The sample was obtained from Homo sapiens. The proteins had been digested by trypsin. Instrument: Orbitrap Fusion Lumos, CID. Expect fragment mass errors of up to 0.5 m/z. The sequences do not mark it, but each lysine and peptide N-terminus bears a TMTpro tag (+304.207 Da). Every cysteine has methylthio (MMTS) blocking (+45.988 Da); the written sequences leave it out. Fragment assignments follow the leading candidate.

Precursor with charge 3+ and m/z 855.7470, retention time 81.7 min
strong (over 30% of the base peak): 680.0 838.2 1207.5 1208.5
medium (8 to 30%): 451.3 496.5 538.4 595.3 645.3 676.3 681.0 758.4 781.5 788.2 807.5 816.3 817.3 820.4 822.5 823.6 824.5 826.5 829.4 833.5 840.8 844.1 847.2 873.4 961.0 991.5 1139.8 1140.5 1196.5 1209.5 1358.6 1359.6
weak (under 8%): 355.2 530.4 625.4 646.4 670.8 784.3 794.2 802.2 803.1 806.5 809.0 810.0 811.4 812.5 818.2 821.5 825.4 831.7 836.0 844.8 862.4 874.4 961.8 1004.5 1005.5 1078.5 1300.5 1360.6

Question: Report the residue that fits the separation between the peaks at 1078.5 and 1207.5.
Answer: Peak-to-peak difference 129.0; matches glutamate (E), residue mass 129.0.

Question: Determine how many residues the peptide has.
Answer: 19 amino acid residues.

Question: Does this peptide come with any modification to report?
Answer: No modification to report.

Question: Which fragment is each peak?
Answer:
ion	m/z
y4	530.4
y5	645.3
y6	758.4
y7	873.4
y8	1004.5
y11	1358.6
y11++	680.0
y13++	788.2
b3	676.3
b5	862.4
b6	991.5
b7	1078.5
b8	1207.5
b11++	781.5
b12++	847.2
b14++	961.0
b17++	1139.8
b18++	1196.5
y11-H2O++	670.8
b12-H2O++	838.2
y5 isotope	646.4
y7 isotope	874.4
b8 isotope	1208.5
y11 isotope	1359.6

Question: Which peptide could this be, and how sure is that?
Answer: ELEGEESEPQEMDIDEILR
How sure: very high, 99%

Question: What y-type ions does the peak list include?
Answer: y4, y5, y6, y7, y8, y11 and y13.

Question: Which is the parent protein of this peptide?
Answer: Chromodomain-helicase-DNA-binding protein 2 (CHD2, O14647), residues 982 to 1000.